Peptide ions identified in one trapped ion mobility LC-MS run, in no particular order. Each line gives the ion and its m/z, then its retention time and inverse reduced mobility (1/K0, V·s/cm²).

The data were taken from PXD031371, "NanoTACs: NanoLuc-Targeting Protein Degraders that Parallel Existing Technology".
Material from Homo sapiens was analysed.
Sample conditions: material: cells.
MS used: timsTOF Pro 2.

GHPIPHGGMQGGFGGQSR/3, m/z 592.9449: 40.0 min, 1/K0 0.788
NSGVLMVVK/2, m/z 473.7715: 56.0 min, 1/K0 0.800
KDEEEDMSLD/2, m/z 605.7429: 47.4 min, 1/K0 0.869
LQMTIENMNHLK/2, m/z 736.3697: 64.1 min, 1/K0 1.017
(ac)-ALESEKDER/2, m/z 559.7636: 40.5 min, 1/K0 0.864
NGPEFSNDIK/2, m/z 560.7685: 47.3 min, 1/K0 0.856
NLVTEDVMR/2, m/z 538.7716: 60.1 min, 1/K0 0.850
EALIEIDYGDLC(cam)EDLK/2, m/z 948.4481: 101.3 min, 1/K0 1.125
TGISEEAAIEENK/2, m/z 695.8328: 50.9 min, 1/K0 0.935
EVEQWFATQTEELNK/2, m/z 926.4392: 87.3 min, 1/K0 1.099
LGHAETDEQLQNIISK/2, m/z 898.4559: 64.5 min, 1/K0 1.074
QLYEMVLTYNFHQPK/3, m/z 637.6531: 89.7 min, 1/K0 0.899
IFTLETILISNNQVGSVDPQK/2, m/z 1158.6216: 105.0 min, 1/K0 1.232
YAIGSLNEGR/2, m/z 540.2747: 52.6 min, 1/K0 0.851
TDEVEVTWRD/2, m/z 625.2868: 62.3 min, 1/K0 0.888
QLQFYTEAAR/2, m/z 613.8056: 60.1 min, 1/K0 0.896
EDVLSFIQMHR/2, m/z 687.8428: 89.4 min, 1/K0 0.977
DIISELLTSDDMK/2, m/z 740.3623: 107.9 min, 1/K0 0.997
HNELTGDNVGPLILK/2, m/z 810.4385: 73.8 min, 1/K0 1.021
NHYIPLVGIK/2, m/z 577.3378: 65.2 min, 1/K0 0.898
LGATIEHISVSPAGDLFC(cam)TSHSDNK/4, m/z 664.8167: 84.1 min, 1/K0 0.917
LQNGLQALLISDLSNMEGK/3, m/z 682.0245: 109.4 min, 1/K0 0.931
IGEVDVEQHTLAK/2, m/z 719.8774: 51.4 min, 1/K0 0.986
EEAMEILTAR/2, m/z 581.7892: 69.2 min, 1/K0 0.852
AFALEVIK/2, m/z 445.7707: 75.0 min, 1/K0 0.792
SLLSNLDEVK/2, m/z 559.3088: 77.1 min, 1/K0 0.880
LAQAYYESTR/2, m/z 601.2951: 42.7 min, 1/K0 0.879
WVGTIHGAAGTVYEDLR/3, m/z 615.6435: 79.0 min, 1/K0 0.812
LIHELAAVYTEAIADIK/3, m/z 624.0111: 103.6 min, 1/K0 0.911
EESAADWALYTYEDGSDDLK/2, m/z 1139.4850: 97.5 min, 1/K0 1.213
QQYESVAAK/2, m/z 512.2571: 14.7 min, 1/K0 0.845
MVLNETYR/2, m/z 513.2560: 49.7 min, 1/K0 0.841
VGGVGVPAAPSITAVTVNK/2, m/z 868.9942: 81.7 min, 1/K0 1.061
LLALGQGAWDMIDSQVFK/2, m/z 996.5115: 110.7 min, 1/K0 1.154
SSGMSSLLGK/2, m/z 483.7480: 54.0 min, 1/K0 0.804
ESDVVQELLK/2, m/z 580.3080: 81.3 min, 1/K0 0.902
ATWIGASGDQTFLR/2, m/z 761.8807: 84.9 min, 1/K0 0.985
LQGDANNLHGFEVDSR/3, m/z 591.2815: 57.4 min, 1/K0 0.837
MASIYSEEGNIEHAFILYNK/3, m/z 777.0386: 97.3 min, 1/K0 0.909
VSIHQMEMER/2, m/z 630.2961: 46.7 min, 1/K0 0.907
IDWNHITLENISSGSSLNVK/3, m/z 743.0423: 85.3 min, 1/K0 0.890
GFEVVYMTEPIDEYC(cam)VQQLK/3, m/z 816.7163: 102.0 min, 1/K0 0.986
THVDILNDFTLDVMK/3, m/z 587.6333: 99.7 min, 1/K0 0.866
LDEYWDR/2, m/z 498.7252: 56.8 min, 1/K0 0.809
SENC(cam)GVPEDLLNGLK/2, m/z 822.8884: 89.3 min, 1/K0 1.024
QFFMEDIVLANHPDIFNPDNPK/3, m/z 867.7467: 105.8 min, 1/K0 0.941
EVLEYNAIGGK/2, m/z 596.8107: 59.6 min, 1/K0 0.888
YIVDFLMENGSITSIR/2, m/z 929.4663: 106.0 min, 1/K0 1.107
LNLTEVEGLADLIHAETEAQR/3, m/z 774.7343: 107.4 min, 1/K0 0.944
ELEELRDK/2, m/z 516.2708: 35.8 min, 1/K0 0.832
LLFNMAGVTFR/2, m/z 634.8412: 98.7 min, 1/K0 0.909
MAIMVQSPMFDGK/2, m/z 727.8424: 87.4 min, 1/K0 0.969
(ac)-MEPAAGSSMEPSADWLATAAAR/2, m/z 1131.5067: 103.9 min, 1/K0 1.222
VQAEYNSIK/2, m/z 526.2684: 39.0 min, 1/K0 0.831
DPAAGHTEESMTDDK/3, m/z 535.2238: 35.1 min, 1/K0 0.745